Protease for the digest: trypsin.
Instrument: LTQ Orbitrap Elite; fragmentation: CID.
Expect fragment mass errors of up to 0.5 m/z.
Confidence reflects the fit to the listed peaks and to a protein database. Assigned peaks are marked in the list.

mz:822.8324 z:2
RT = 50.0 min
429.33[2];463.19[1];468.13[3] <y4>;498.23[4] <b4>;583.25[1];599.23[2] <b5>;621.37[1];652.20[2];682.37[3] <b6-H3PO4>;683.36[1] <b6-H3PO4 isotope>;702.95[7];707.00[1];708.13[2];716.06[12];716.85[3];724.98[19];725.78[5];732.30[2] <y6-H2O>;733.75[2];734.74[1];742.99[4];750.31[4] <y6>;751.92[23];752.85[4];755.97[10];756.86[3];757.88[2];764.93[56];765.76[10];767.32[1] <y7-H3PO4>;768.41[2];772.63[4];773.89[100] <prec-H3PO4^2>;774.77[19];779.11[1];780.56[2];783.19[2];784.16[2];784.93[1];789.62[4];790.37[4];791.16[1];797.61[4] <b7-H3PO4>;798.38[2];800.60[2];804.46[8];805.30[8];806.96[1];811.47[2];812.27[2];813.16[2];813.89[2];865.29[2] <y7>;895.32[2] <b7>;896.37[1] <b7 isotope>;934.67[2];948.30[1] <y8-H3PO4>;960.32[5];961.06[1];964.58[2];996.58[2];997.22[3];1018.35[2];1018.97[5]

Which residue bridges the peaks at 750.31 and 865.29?
The peaks are 114.98 apart, matching aspartate (D) with residue mass 115.03.

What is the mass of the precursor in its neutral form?
A neutral mass of 1643.650 Da follows from (m/z − 1.00728) × 2.

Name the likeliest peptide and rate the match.
#1 DRLITT(ph)DS(ph)DGTYK	high
#2 DRLIT(ph)TDS(ph)DGTYK	very low

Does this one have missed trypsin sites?
Missed cleavage count: 1; located after R2.

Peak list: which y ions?
y4, y6 and y7.

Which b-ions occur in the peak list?
b4, b5 and b7.

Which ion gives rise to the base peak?
The identity of the m/z 773.89 peak is prec-H3PO4^2: the whole peptide after loss of phosphoric acid.